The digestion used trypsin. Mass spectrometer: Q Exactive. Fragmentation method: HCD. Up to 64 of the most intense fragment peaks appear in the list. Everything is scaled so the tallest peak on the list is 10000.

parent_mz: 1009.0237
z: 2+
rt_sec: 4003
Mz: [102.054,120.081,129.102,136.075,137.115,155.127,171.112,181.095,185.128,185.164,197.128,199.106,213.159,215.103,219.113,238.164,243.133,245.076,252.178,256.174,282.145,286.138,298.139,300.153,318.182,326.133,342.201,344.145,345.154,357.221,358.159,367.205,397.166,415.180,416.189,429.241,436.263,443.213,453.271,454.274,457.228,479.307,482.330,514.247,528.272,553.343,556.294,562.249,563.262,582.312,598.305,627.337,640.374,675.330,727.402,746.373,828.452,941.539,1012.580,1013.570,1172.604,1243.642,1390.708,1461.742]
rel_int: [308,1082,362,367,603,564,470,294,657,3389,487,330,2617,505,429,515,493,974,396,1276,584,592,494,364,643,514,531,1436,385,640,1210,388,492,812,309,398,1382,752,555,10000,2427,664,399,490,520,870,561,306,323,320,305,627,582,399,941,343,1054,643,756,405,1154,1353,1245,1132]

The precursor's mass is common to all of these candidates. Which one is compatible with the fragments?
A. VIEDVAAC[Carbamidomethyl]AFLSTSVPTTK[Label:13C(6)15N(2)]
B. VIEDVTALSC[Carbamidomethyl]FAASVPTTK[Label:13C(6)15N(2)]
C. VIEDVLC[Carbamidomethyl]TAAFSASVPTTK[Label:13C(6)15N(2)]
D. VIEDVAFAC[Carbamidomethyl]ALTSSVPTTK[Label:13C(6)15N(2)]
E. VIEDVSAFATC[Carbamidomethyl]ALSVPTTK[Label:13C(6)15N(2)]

D, which is VIEDVAFAC[Carbamidomethyl]ALTSSVPTTK[Label:13C(6)15N(2)]. For the b and y ions, the match counts are 15 for A, 11 for B, 11 for C, 19 for D and 11 for E.

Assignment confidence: firm, 99%
Assignments: imm. E (102.05) | imm. F (120.08) | y1-H2O (137.12) | y1 (155.13) | VA internal (171.11) | PT-H2O internal (181.10) | AL internal (185.13) | a2 (185.16) | VP internal (197.13) | PT internal (199.11) | b2 (213.16) | DV internal (215.10) | AF internal (219.11) | y2-H2O (238.16) | IE internal (243.13) | ED internal (245.08) | y2 (256.17) | PTT-H2O internal (282.15) | DVA internal (286.14) | PTT internal (300.15) | VAF internal (318.18) | EDV-H2O internal (326.13) | b3 (342.20) | EDV internal (344.15) | y3 (357.22) | IED internal (358.16) | EDVA internal (415.18) | y4-H2O (436.26) | y4 (454.27) | b4 (457.23) | y5 (553.34) | b5 (556.29) | b6 (627.34) | y6 (640.37) | y7 (727.40) | y8 (828.45) | y9 (941.54) | y10 (1012.58) | y11 (1172.60) | y12 (1243.64) | y13 (1390.71) | y14 (1461.74)